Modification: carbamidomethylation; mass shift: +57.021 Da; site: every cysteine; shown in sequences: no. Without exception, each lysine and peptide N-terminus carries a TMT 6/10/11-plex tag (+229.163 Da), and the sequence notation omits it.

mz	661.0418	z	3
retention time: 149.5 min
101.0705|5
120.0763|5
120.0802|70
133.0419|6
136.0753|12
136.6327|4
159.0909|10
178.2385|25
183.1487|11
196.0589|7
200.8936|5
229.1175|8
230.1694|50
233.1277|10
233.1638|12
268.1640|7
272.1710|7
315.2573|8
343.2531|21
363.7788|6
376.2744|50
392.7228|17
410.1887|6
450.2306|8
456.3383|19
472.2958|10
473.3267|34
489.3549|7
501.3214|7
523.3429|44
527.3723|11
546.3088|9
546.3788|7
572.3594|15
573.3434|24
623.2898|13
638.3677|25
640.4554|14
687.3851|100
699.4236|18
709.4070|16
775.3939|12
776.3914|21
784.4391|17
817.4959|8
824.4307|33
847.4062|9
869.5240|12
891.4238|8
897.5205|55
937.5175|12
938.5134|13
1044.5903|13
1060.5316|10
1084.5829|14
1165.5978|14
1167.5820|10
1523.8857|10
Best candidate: LTGADPIFIDADFK (0.99)
Elemental formula: C87[13C]8H147N17[15N]2O26; Mass error: +3.1 ppm; Matched intensity: 61%; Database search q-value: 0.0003; Source protein: SURF1-like protein (SURF1, A0ABI7VTM7); Residues: 286-299; Residues the ladder does not order: T2-G3
Marked peaks: 120.0802 = F immonium; 229.1175 = int ID; 230.1694 = whole tag; 315.2573 = a1; 343.2531 = b1; 376.2744 = y1; 473.3267 = a3; 501.3214 = b3; 523.3429 = y2; 572.3594 = b4; 638.3677 = y3; 687.3851 = b5; 709.4070 = y4; 784.4391 = b6; 824.4307 = y5; 869.5240 = a7; 897.5205 = b7; 937.5175 = y6; 938.5134 = y6 13C; 1044.5903 = b8; 1084.5829 = y7

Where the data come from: In terms of species, the sample is from Felis catus. Sample details: material: kidney cortex. Cleaved with trypsin. Instrument = Orbitrap Fusion Lumos.